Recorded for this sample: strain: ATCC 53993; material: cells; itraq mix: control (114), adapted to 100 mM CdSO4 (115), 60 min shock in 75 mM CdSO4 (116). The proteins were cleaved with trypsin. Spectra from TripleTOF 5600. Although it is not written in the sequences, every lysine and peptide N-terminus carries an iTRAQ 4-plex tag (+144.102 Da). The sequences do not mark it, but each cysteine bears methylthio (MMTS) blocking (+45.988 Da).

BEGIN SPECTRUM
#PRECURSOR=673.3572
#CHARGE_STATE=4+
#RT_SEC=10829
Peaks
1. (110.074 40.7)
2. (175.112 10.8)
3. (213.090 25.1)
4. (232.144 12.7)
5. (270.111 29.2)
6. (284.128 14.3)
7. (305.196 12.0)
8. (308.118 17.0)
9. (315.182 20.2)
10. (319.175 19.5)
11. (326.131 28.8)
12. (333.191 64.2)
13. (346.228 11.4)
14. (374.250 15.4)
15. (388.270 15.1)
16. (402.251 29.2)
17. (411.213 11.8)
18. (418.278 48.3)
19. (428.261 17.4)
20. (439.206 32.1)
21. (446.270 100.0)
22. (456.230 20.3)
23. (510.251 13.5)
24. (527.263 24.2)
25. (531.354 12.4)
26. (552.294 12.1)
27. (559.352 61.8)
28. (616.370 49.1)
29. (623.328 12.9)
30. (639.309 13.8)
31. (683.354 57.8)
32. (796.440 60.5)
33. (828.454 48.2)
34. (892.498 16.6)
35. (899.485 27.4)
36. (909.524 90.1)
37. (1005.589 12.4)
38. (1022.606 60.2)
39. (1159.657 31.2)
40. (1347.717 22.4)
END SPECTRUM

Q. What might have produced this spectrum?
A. STILGPDAMEALGMHLLLGVAHGSR
Est. probability: 0.99

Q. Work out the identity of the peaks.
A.
m/z 110.07: Imm-H
m/z 232.14: b1
m/z 305.20: a2
m/z 315.18: b2-H2O
m/z 319.18: y3
m/z 333.19: b2
m/z 418.28: a3
m/z 428.26: b3-H2O
m/z 439.21: y4-NH3
m/z 446.27: b3
m/z 456.23: y4
m/z 510.25: y5-NH3
m/z 527.26: y5
m/z 559.35: b4
m/z 616.37: b5
m/z 683.35: y7
m/z 796.44: y8
m/z 828.45: b7
m/z 892.50: y9-NH3
m/z 899.49: b8
m/z 909.52: y9
m/z 1005.59: y10-NH3
m/z 1022.61: y10
m/z 1159.66: y11
m/z 1347.72: y13

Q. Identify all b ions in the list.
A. b1, b2, b3, b4, b5, b7 and b8.

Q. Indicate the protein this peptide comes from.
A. Probable cytosol aminopeptidase (pepA, B5EKZ2), residues 220 to 244.

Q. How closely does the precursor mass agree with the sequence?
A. Taking 673.3614 as the calculated m/z, the error equals -6.3 ppm.

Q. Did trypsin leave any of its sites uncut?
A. It has none.